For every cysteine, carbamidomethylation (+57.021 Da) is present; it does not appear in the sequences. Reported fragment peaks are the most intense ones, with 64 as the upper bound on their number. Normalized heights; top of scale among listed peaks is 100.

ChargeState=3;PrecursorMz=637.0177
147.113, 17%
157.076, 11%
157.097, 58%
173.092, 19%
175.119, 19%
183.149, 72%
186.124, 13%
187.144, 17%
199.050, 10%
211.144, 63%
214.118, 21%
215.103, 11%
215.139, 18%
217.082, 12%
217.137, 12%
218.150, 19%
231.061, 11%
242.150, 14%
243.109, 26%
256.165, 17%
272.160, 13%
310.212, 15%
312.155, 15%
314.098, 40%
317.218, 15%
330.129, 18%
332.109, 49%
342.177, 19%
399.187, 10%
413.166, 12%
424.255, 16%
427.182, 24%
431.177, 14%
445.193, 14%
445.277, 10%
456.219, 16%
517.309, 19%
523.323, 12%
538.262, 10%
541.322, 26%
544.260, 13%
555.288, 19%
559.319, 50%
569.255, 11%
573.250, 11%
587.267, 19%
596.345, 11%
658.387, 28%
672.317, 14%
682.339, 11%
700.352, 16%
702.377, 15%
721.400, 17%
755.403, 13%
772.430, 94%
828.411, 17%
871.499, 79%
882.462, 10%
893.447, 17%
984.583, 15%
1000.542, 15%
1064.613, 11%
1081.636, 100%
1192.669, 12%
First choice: GVVDDTLQPLVNVNQVAK (0.99)
Mods: none; Formula: C83H141N23O28; Calculated mass: 1908.0316 Da; Explained intensity: 78%; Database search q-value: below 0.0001
Peak assignments: 147.11 [y1], 157.10 [b2], 183.15 [internal-PL-CO], 186.12 [internal-VN-CO], 187.14 [internal-TL-CO], 211.14 [internal-PL], 214.12 [internal-VN], 215.10 [internal-VD], 215.14 [internal-TL], 217.08 [internal-DT], 218.15 [y2], 231.06 [internal-DD], 242.15 [internal-LQ], 243.11 [internal-NQ], 256.17 [b3], 310.21 [internal-PLV], 314.10 [internal-DDT-H2O], 317.22 [y3], 330.13 [internal-VDD], 332.11 [internal-DDT], 342.18 [internal-VNQ], 424.26 [internal-PLVN], 431.18 [internal-VDDT], 445.19 [internal-DDTL], 445.28 [y4], 456.22 [internal-NVNQ], 523.32 [internal-PLVNV], 541.32 [y10++], 559.32 [y5], 569.26 [b6-H2O], 587.27 [b6], 658.39 [y6], 682.34 [b7-H2O], 700.35 [b7], 755.40 [y7-NH3], 772.43 [y7], 828.41 [b8], 871.50 [y8], 984.58 [y9], 1064.61 [y10-NH3], 1081.64 [y10], 1192.67 [y11-NH3]

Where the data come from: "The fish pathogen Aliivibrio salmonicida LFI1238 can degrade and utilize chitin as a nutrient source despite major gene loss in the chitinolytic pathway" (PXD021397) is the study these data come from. The sample was obtained from Aliivibrio salmonicida LFI1238. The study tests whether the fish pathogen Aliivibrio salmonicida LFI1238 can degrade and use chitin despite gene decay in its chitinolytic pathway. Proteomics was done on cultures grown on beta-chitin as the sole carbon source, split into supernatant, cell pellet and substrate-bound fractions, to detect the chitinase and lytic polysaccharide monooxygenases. The sample: strain: LFI1238; medium: minimal medium with 1% beta-chitin as sole carbon source; time: mid-exponential phase. The digestion used trypsin. The peptide ions were fragmented by HCD; the mass spectrometer was Q Exactive.